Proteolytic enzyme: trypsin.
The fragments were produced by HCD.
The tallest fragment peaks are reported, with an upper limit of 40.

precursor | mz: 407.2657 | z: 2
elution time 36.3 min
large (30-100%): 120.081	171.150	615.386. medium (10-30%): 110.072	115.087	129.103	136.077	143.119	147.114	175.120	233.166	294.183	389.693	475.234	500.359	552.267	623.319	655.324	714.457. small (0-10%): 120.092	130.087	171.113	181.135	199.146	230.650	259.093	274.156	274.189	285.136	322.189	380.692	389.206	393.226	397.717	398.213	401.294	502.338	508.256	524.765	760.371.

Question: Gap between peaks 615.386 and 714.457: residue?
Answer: The gap is 99.071, which matches valine (V), residue mass 99.068.

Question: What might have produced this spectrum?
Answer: VVDVILR
Confidence in the match: 0.99
Could also be: none in contention

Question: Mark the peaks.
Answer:
171.15 a2
175.12 y1
181.14 b2-H2O
199.15 b2
401.29 y3
500.36 y4
615.39 y5
714.46 y6

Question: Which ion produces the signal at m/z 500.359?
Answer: At m/z 500.359: y4, corresponding to the last 4 residues (VILR), charge 1+.

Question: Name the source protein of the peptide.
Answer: Protein PET111, mitochondrial (PET111, P08468), residues 573 to 579.

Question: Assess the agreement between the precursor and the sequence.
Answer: That is an error of +6.0 ppm, since the calculated m/z is 407.2633.